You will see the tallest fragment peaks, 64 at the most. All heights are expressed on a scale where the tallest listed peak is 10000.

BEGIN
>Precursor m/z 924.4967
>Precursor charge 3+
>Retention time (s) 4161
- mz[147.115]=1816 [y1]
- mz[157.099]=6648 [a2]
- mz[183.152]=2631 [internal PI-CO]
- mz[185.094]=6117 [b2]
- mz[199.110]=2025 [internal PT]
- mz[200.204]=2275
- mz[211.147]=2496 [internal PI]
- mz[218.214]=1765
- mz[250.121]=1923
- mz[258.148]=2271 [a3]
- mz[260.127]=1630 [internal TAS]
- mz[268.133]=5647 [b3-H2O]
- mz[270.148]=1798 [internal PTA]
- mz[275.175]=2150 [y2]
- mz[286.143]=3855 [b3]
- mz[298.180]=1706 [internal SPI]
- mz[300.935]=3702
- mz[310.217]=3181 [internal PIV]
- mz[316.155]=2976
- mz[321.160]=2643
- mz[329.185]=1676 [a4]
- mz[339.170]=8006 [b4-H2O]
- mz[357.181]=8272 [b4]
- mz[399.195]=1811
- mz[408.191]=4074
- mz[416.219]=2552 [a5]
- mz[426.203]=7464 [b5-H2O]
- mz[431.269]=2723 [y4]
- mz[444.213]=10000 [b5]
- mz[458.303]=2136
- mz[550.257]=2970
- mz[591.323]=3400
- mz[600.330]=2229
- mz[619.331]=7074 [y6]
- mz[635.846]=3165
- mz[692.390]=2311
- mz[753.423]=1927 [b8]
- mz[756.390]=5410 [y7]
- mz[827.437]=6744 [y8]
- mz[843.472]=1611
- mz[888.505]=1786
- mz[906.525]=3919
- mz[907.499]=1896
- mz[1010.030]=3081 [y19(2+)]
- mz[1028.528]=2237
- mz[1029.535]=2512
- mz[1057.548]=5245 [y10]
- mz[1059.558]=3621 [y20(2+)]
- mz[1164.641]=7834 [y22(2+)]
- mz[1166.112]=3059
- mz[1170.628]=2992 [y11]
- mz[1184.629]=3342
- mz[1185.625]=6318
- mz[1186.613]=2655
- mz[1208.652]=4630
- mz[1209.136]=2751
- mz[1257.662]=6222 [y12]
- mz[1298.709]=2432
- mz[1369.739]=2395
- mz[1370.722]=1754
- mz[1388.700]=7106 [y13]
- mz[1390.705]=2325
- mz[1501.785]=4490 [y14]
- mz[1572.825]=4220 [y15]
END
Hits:
1) SPTASPIVTMTLAIMSLMVAHGMGVQK | secure
Chemical formula: C120H207N31O35S4
Monoisotopic mass: 2770.4254 Da
Share of listed intensity explained: 64%
Bond coverage: 18 of 26
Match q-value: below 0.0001
Order not fixed by the main ion series: S1-P2, P6-I7, T9-L12, M18-V19, G22-M23, G24-V25

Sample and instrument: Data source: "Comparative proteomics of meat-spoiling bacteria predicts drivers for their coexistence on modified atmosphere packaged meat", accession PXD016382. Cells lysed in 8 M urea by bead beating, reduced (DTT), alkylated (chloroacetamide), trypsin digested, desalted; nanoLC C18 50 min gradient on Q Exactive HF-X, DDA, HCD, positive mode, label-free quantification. Sample conditions: material: bacterial cells; medium: meat simulation medium; time: exponential growth phase. Digestion: trypsin. MS/MS on Q Exactive HF-X, fragmentation by HCD.